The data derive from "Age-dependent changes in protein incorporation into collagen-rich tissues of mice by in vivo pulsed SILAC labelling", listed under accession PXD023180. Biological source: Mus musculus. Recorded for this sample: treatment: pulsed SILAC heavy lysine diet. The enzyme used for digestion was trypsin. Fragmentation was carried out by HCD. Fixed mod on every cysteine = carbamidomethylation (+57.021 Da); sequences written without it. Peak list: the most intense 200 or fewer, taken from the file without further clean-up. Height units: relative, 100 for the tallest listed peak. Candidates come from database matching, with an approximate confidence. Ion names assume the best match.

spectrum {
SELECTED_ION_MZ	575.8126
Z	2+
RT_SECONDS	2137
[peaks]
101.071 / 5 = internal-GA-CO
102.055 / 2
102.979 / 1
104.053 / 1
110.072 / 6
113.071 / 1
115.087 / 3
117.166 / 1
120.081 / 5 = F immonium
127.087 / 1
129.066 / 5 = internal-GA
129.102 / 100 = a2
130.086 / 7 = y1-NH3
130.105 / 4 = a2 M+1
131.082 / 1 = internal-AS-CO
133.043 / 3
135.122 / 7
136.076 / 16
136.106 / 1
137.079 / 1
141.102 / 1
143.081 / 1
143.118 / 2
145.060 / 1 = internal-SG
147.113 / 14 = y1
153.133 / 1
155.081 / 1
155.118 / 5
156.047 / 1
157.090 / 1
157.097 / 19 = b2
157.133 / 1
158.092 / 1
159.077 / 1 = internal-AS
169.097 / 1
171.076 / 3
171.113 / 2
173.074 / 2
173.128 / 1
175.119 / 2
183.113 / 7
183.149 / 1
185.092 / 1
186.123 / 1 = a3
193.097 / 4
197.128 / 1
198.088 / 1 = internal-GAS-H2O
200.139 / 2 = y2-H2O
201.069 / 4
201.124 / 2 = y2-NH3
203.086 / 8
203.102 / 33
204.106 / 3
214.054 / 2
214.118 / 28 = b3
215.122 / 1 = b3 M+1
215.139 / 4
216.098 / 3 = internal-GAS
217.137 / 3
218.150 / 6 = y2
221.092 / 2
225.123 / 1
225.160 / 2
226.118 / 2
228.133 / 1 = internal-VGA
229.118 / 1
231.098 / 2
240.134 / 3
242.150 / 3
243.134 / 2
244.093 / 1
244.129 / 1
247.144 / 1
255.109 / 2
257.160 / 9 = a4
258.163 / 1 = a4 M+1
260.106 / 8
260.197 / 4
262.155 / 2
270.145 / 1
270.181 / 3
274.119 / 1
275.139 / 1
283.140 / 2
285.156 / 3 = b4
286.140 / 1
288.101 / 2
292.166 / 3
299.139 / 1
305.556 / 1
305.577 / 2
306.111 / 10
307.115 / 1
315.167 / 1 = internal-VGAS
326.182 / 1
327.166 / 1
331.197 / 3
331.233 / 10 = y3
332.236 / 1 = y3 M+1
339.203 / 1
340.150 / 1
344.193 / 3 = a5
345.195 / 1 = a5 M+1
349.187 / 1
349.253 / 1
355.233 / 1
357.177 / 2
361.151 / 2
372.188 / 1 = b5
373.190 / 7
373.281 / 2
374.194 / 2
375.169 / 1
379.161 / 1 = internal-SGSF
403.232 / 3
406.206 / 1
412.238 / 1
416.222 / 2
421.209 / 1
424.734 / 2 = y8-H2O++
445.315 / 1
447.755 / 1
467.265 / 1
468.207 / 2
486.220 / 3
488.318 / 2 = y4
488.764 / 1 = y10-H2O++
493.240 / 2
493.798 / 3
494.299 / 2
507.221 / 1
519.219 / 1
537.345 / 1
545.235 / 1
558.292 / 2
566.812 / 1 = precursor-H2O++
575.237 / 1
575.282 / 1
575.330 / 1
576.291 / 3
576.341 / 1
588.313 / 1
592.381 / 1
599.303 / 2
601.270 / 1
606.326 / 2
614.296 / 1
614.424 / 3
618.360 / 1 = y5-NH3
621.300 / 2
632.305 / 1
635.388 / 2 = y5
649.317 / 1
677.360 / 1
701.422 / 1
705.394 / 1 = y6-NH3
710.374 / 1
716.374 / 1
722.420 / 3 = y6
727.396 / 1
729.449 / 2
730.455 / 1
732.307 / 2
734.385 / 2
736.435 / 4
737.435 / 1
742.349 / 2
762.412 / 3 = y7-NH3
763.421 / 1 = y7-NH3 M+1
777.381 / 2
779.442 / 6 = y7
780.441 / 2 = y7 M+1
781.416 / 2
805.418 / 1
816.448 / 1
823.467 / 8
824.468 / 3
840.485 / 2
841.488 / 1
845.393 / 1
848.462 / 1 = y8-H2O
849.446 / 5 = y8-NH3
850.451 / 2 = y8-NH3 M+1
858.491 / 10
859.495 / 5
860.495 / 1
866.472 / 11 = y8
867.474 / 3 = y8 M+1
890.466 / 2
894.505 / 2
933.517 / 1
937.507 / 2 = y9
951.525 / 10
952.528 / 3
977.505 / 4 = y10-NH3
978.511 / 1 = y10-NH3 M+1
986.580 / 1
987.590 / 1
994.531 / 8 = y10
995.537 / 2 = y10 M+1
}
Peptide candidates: {"GVGASGSFR[Deamidated]LAK": 0.90}
Calculated mass: 1149.6142 Da
Explained intensity: 47%
Bonds covered: 10 of 11
Observed mass: 1149.611 Da
Order taken from the database: G1-V2